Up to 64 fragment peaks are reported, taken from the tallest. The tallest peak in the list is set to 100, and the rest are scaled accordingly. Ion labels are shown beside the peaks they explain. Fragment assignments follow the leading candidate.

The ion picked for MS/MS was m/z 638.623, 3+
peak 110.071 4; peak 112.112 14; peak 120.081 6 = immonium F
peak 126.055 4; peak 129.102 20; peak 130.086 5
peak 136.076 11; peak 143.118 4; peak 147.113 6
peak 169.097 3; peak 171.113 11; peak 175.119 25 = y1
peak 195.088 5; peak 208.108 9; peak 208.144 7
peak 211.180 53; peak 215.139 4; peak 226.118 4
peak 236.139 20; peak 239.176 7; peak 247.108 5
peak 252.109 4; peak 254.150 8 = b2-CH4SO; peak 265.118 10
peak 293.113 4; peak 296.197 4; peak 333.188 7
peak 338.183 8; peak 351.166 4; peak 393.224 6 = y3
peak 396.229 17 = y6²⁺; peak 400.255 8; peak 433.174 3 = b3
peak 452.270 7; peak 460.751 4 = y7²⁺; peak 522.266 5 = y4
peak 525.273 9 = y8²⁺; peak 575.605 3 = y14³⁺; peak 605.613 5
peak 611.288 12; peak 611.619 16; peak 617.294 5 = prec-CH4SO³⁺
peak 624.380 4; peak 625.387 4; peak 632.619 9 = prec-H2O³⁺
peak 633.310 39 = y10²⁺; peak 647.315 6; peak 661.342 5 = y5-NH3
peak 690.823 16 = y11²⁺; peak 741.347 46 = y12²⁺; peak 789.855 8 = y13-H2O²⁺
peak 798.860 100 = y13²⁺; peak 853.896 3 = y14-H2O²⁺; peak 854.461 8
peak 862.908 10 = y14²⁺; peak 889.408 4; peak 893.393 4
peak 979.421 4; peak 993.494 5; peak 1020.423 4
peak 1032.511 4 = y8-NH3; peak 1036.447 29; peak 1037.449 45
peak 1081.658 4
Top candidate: [Acetyl]-M[Oxidation]KDTDSEEEIREAFR
ID confidence: firm
Mods: acetylation on the N-terminus and oxidation on M1
Chemical formula: C78H124N22O32S
Explained intensity: 45%
Observed mass: 1912.847 Da
Order not shown by the fragments: S6-E7, I10-R11, A13-F14

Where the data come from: The biological material was derived from Homo sapiens. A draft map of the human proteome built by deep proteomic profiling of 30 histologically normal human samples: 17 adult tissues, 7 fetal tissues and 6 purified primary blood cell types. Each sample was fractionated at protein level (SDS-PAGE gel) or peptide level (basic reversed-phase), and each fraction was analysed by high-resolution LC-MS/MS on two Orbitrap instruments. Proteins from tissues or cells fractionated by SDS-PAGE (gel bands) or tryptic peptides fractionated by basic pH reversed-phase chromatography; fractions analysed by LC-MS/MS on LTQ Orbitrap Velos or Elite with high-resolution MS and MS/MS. Experimental condition: clinical group: histologically normal; time: adult; material: B cells; extract: SDS-PAGE gel protein fractionation; method: gel fractionation, LTQ Orbitrap Elite; fraction: 21. Protease: trypsin. Tandem mass spectra were obtained by HCD.